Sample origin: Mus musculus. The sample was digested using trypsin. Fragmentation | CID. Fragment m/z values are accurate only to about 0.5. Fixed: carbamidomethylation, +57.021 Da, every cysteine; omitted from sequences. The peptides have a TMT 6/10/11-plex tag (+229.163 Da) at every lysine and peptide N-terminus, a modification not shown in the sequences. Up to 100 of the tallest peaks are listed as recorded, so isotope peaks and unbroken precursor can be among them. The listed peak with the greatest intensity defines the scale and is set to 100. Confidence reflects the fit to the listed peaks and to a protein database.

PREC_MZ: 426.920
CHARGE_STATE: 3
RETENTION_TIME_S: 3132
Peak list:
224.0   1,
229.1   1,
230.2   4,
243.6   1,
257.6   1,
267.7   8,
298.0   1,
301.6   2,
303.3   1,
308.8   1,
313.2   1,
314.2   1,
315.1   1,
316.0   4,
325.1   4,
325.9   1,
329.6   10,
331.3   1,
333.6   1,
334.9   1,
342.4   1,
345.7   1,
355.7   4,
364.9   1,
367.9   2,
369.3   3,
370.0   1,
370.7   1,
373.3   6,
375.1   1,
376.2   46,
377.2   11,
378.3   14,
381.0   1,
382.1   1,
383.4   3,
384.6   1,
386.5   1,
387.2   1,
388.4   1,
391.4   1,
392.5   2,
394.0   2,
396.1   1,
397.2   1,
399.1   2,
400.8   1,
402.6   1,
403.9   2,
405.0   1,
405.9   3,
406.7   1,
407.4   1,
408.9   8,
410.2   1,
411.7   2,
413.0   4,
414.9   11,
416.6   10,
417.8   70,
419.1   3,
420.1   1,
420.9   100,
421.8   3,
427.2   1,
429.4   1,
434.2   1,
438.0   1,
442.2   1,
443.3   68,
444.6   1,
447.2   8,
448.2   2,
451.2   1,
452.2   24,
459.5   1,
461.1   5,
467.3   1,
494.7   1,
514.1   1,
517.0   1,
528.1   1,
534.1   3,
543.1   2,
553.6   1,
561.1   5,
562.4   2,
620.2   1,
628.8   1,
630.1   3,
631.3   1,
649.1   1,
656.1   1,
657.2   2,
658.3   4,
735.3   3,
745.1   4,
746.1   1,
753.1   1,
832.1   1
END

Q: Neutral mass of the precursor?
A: 1277.738 Da, where the mass equals 3 times (m/z − 1.00728).

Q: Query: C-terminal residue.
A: That is lysine (K).

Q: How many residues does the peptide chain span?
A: Length: 7 residues.

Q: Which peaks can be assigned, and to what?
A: 267.7 is y3++, 325.1 is y4++, 376.2 is y1, 377.2 is y1 iso1, 416.6 is b5++, 420.9 is parent-H2O+++, 443.3 is b6-H2O++, 447.2 is y2, 448.2 is y2 iso1, 452.2 is b6++, 630.1 is b3, 631.3 is b3 iso1

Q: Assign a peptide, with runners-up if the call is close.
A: TWLDSAK 90%